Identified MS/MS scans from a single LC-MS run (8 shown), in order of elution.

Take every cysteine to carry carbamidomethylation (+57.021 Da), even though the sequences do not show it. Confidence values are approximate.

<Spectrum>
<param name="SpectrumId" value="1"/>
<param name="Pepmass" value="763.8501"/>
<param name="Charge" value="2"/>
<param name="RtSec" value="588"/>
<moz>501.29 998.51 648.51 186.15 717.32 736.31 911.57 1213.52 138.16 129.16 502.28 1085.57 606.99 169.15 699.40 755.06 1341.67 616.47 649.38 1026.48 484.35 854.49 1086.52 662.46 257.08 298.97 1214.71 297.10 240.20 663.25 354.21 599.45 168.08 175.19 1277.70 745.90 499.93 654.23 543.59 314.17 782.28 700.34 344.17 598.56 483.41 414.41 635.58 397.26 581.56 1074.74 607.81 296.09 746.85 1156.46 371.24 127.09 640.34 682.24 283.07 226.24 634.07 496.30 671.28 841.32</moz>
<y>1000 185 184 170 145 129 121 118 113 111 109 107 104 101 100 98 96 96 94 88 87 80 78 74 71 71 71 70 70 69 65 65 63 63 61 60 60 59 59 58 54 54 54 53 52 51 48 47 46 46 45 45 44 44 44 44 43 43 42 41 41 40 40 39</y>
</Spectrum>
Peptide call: GQQGASSGHTDPAGTR (prob. 99%)
Modifications: none
Matched intensity: 60%
Neutral mass: 1525.686 Da
Matched peaks:
m/z 175.19: y1
m/z 501.29: y5
m/z 717.32: y7
m/z 854.49: y8
m/z 911.57: y9
m/z 998.51: y10
m/z 499.93: y10++
m/z 1085.57: y11
m/z 1213.52: y13
m/z 1341.67: y14
m/z 671.28: y14++
m/z 186.15: b2
m/z 314.17: b3
m/z 371.24: b4
m/z 1026.48: b11
m/z 483.41: y5-H2O
m/z 484.35: y5-NH3
m/z 699.40: y7-H2O
m/z 168.08: b2-H2O
m/z 169.15: b2-NH3
m/z 296.09: b3-H2O
m/z 297.10: b3-NH3
m/z 354.21: b4-NH3
m/z 414.41: a5
m/z 616.47: y6 or b7
m/z 755.06: precursor-H2O++
m/z 502.28: y5 isotope
m/z 1086.52: y11 isotope
m/z 1214.71: y13 isotope

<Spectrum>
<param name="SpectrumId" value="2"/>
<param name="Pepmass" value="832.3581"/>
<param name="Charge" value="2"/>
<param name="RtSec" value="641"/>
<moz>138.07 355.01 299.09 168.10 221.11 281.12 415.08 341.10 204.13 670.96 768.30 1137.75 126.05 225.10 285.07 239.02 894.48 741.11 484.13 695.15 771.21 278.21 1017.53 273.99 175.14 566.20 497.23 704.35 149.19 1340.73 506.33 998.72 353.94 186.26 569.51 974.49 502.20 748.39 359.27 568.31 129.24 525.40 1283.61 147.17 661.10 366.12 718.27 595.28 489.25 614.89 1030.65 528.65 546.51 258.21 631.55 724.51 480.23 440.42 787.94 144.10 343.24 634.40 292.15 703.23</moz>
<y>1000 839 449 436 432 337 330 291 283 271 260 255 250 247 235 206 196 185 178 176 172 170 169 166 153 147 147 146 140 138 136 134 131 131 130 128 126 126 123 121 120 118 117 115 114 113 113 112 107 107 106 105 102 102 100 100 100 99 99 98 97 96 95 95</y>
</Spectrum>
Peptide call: AAIESGHDDHESHMK (prob. 90%)
Modifications: none
Matched intensity: 11%
Neutral mass: 1662.702 Da
Matched peaks:
m/z 147.17: y1
m/z 278.21: y2
m/z 415.08: y3
m/z 502.20: y4
m/z 768.30: y6
m/z 568.31: y9++
m/z 484.13: y4-H2O

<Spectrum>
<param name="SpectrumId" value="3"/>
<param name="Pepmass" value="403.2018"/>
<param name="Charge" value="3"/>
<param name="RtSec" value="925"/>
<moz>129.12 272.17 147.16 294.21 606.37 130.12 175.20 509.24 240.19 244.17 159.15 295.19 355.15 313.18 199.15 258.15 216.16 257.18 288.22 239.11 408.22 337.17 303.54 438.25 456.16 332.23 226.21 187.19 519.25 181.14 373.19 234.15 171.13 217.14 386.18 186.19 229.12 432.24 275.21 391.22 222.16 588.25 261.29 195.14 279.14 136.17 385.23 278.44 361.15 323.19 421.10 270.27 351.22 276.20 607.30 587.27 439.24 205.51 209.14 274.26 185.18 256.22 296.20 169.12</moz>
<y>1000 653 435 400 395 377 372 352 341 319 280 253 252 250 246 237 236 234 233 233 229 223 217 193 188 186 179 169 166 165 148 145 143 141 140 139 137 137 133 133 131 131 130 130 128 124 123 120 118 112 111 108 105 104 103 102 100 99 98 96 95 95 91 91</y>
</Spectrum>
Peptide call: QKDTEPTNFK (prob. 99%)
Modifications: none
Matched intensity: 28%
Neutral mass: 1206.584 Da
Matched peaks:
m/z 147.16: y1
m/z 294.21: y2
m/z 408.22: y3
m/z 509.24: y4
m/z 606.37: y5
m/z 257.18: b2
m/z 391.22: y3-NH3
m/z 240.19: b2-NH3
m/z 129.12: y1-H2O or b2++
m/z 607.30: y5 isotope

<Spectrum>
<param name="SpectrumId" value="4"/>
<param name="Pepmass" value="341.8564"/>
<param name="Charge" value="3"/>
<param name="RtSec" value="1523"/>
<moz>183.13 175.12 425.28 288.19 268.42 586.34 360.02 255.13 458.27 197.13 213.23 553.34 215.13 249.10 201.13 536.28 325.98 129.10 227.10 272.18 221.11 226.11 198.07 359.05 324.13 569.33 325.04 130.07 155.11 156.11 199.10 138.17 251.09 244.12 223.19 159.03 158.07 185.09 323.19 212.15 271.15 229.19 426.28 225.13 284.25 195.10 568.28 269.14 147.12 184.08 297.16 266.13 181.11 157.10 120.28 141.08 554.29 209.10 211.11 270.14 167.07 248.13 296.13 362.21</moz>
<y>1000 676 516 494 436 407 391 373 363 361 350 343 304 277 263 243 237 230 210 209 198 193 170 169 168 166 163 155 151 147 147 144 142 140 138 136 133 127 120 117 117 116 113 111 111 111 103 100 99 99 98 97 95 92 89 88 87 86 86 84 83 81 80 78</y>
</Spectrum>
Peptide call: EVELQHIR (prob. 95%)
Modifications: none
Matched intensity: 23%
Neutral mass: 1022.547 Da
Matched peaks:
m/z 175.12: y1
m/z 288.19: y2
m/z 425.28: y3
m/z 213.23: y3++
m/z 553.34: y4
m/z 229.19: b2
m/z 211.11: b2-H2O
m/z 201.13: a2
m/z 426.28: y3 isotope
m/z 554.29: y4 isotope

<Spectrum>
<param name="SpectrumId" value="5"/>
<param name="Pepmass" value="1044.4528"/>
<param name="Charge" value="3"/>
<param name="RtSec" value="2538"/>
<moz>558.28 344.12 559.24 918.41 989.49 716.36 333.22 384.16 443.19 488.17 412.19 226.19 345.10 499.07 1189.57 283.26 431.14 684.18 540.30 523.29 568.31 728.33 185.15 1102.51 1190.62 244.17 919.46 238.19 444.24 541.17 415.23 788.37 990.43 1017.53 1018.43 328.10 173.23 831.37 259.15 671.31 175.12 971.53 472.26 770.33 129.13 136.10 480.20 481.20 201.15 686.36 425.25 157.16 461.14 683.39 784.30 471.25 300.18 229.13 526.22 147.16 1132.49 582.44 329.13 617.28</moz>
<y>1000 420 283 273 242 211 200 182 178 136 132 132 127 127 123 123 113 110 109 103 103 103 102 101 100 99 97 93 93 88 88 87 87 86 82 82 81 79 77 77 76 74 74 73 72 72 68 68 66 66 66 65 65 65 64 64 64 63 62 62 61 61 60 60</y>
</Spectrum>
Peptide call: EESPMDVDQPSPSAQDTQSIASDGTPQGEK (prob. 90%)
Modifications: none
Matched intensity: 49%
Neutral mass: 3130.337 Da
Matched peaks:
m/z 147.16: y1
m/z 333.22: y3
m/z 461.14: y4
m/z 558.28: y5
m/z 716.36: y7
m/z 918.41: y9
m/z 989.49: y10
m/z 1102.51: y11
m/z 1189.57: y12
m/z 443.19: b4
m/z 788.37: b7
m/z 129.13: y1-H2O
m/z 540.30: y5-H2O
m/z 971.53: y10-H2O
m/z 328.10: b3-H2O
m/z 425.25: b4-H2O
m/z 671.31: b6-H2O
m/z 770.33: b7-H2O
m/z 415.23: a4
m/z 559.24: y5 isotope
m/z 919.46: y9 isotope
m/z 990.43: y10 isotope
m/z 1190.62: y12 isotope

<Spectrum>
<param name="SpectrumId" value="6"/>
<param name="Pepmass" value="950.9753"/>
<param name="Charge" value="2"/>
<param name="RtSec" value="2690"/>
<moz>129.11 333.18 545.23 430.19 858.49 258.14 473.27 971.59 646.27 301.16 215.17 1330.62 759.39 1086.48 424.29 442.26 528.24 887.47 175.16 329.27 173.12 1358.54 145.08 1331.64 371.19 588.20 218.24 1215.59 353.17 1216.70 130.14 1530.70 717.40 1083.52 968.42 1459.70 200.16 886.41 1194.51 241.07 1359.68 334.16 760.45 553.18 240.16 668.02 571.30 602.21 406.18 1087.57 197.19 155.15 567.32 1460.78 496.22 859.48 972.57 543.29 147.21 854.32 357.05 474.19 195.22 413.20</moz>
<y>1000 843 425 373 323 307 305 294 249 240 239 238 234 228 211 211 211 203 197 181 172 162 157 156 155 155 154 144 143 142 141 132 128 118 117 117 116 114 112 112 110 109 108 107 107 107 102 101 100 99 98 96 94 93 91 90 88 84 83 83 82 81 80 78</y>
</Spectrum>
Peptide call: ELKAEDEDIVLTPDGTR (prob. 95%)
Modifications: none
Matched intensity: 54%
Neutral mass: 1899.936 Da
Matched peaks:
m/z 175.16: y1
m/z 333.18: y3
m/z 545.23: y5
m/z 646.27: y6
m/z 759.39: y7
m/z 858.49: y8
m/z 971.59: y9
m/z 1086.48: y10
m/z 1215.59: y11
m/z 1330.62: y12
m/z 1459.70: y13
m/z 1530.70: y14
m/z 886.41: y16++
m/z 371.19: b3
m/z 442.26: b4
m/z 571.30: b5
m/z 258.14: y2-H2O
m/z 528.24: y5-NH3
m/z 353.17: b3-H2O
m/z 424.29: b4-H2O
m/z 215.17: a2
m/z 543.29: a5
m/z 430.19: y8++ or y4-H2O
m/z 760.45: y7 isotope
m/z 859.48: y8 isotope
m/z 972.57: y9 isotope
m/z 1087.57: y10 isotope
m/z 1331.64: y12 isotope
m/z 1460.78: y13 isotope

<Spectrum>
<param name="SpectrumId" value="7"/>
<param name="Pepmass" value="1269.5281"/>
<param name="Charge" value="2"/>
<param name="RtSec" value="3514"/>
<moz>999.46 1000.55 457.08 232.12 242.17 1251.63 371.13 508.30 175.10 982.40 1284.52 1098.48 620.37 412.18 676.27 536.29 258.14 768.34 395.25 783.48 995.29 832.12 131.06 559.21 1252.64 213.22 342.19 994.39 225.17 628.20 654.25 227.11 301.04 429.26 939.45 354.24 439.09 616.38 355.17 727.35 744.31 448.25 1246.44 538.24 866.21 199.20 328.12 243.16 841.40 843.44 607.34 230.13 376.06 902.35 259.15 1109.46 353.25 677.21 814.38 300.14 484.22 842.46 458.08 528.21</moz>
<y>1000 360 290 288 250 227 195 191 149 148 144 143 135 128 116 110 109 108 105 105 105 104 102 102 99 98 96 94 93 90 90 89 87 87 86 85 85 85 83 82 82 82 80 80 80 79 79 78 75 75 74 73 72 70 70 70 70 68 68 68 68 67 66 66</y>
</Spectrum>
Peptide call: YPEDDPDYCVWVPPEGQSGDGR (prob. 90%)
Modifications: only the fixed ones
Matched intensity: 33%
Neutral mass: 2537.042 Da
Matched peaks:
m/z 175.10: y1
m/z 232.12: y2
m/z 676.27: y7
m/z 902.35: y9
m/z 999.46: y10
m/z 1098.48: y11
m/z 1284.52: y12
m/z 995.29: b8
m/z 982.40: y10-NH3
m/z 814.38: b7-H2O
m/z 1000.55: y10 isotope

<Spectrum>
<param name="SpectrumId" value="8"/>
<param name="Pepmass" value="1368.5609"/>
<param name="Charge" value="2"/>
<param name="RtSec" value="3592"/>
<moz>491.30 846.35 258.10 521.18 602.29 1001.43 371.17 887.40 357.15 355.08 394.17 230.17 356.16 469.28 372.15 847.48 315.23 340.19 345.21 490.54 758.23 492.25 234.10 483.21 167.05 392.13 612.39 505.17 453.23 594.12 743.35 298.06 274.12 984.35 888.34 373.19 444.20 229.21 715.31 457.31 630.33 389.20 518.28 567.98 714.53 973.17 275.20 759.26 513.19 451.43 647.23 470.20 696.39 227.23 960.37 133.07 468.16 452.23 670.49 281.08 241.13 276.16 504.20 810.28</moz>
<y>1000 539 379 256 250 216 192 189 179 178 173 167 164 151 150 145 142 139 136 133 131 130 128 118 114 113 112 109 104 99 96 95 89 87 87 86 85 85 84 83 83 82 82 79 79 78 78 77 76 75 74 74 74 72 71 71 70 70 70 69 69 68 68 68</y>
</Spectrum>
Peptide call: EEGGPCLFPGSDSWQENPEEPCSK (prob. 90%)
Modifications: only the fixed ones
Matched intensity: 37%
Neutral mass: 2735.107 Da
Matched peaks:
m/z 234.10: y2
m/z 394.17: y3
m/z 491.30: y4
m/z 846.35: y7
m/z 960.37: y8
m/z 630.33: b6
m/z 743.35: b7
m/z 241.13: b2-H2O
m/z 298.06: b3-H2O
m/z 355.08: b4-H2O
m/z 345.21: a4
m/z 715.31: a7
m/z 602.29: a6 or y5-H2O
m/z 492.25: y4 isotope
m/z 847.48: y7 isotope

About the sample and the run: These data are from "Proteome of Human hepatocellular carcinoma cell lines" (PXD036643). Material from Homo sapiens was analysed. Cells lysed in T-PER with sonication, FASP trypsin digestion, high-pH reversed-phase tip fractionation into six fractions; nanoLC C18 80-min gradient on Orbitrap Fusion Lumos, DDA with HCD and ion-trap MS2. Conditions of this sample: run type: fraction series; strain: HCCLM3; material: cultured cells; health: hepatocellular carcinoma; medium: DMEM with 10% fetal bovine serum; extract: whole-cell lysate tryptic peptides, high-pH reversed-phase fractionated; fraction: 1. Enzymatic digestion was performed using trypsin. Fragmented by HCD. Fragment m/z values are accurate only to about 0.5.